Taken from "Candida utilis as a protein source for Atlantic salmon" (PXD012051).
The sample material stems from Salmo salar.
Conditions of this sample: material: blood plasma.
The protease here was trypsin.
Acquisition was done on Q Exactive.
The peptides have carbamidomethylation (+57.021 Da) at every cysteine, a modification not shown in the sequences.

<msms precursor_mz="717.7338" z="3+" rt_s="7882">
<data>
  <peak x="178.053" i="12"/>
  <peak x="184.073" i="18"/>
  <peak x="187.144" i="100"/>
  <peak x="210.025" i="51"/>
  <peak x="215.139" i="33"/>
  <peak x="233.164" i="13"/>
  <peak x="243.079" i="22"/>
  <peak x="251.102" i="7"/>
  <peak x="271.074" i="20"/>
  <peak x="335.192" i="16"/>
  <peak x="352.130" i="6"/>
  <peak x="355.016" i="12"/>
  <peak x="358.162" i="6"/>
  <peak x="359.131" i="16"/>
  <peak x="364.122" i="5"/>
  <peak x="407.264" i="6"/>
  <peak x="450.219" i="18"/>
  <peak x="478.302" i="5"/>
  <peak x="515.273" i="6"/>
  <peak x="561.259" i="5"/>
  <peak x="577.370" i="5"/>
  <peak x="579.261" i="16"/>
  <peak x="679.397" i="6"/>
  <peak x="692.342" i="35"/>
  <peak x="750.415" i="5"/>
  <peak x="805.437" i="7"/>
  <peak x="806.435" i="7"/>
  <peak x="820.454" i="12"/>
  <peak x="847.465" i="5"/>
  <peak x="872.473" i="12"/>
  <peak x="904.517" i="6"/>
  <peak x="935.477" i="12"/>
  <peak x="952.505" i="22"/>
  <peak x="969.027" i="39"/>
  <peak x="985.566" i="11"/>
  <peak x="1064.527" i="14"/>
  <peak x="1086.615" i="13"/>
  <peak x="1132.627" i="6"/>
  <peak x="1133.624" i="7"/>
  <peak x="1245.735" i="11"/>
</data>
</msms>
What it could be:
1. TIMLNRPFLLFILEDSTK | 90%
Mods: none
Formula: C100H163N23O27S
Calculated monoisotopic mass: 2150.1809 Da
Bond coverage: 8 of 17
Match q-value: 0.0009
Species: Salmo salar
Measured neutral mass: 2150.180 Da
Specificity: one end was not made by the enzyme
What each peak is:
335.192 → y3
450.219 → y4
579.261 → y5
692.342 → y6
805.437 → y7
952.505 → y8
969.027 → y16^2
215.139 → b2
1086.615 → b9
561.259 → y5-18
935.477 → y8-17
187.144 → a2
358.162 → internal LED
515.273 → internal MLNR